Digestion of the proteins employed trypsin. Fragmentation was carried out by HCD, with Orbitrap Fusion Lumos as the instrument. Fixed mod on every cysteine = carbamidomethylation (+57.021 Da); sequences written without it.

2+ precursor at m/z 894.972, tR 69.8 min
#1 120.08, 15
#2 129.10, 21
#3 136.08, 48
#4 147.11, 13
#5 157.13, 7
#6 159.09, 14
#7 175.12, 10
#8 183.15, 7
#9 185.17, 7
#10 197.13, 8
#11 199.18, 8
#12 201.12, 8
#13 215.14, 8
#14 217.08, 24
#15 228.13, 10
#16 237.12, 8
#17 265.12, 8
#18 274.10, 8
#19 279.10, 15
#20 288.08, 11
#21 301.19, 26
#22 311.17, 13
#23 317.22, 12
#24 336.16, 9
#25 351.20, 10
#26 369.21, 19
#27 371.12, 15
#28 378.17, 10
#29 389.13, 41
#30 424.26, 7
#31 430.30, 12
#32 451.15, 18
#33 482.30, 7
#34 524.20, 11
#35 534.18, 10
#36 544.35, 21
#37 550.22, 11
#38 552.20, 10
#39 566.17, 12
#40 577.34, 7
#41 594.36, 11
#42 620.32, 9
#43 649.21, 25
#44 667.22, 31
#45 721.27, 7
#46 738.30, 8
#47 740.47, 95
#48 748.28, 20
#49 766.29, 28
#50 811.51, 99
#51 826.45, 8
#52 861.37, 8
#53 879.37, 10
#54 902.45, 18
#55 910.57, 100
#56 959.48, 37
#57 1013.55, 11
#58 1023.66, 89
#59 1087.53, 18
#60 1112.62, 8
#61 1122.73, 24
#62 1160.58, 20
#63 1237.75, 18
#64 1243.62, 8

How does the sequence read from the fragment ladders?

From precursor m/z 894.972 and charge 2+, the neutral mass comes to 1787.929 Da.

y series | from C-terminus | start H2O + H+ (19.018):
y1 147.11: +128.09 = K
y3 317.22: +170.11 = a gap, perhaps A + V, or G + L/I
y4 430.30: +113.08 = L/I
y5 544.35: +114.05 = N
y7 740.47: +196.12 = a gap, perhaps P + V
y8 811.51: +71.04 = A
y9 910.57: +99.06 = V
y10 1023.66: +113.09 = L/I
y11 1122.73: +99.07 = V
y12 1237.75: +115.02 = D
Subtract the last y ion from the whole peptide (MH+): 551.19 = a gap of unknown composition

b series | from N-terminus | start H+ (1.007):
b2 217.08: +216.07 = a gap, perhaps D + T, or E + S
b3 274.10: +57.02 = G
b4 389.13: +115.03 = D
b5 552.20: +163.07 = Y
b6 667.22: +115.02 = D
b7 766.29: +99.07 = V
b8 879.37: +113.08 = L/I

Result: (216.07 Da)GDYDVLVA(196.12 Da)NL(170.11 Da)K, incomplete where a mass is shown. L stands for leucine or isoleucine, which have the same mass.

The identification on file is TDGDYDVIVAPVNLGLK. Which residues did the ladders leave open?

216.07 = TD (calculated 216.075)
196.12 = PV (calculated 196.121)
170.11 = GL (calculated 170.106)
Its calculated mass is 1787.931 Da, and the precursor gives 1787.929.

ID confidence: 0.99
Peak identities:
| m/z | ion |
|---|---|
| 910.57 | y9 |
| 811.51 | y8 |
| 740.47 | y7 |
| 1023.66 | y10 |
| 136.08 | immonium Y |
| 389.13 | b4 |
| 667.22 | b6 |
| 766.29 | b7 |
| 649.21 | b6-H2O |
| 1122.73 | y11 |
| 217.08 | b2 |
| 129.10 | y1-H2O |
| 544.35 | y5 |
| 748.28 | b7-H2O |
| 1237.75 | y12 |
| 451.15 | internal-DGDY |
| 371.12 | b4-H2O |
| 279.10 | internal-DY |
| 311.17 | internal-PVN |
| 147.11 | y1 |
| 317.22 | y3 |
| 430.30 | y4 |
| 288.08 | internal-DGD |
| 594.36 | internal-PVNLGL |
| 524.20 | a5 |
| 879.37 | b8 |
| 534.18 | b5-H2O |
| 228.13 | internal-NL |
| 378.17 | internal-YDV |
| 552.20 | b5 |
| 274.10 | b3 |
| 861.37 | b8-H2O |
| 197.13 | internal-PV |
| 738.30 | a7 |
| 424.26 | internal-PVNL |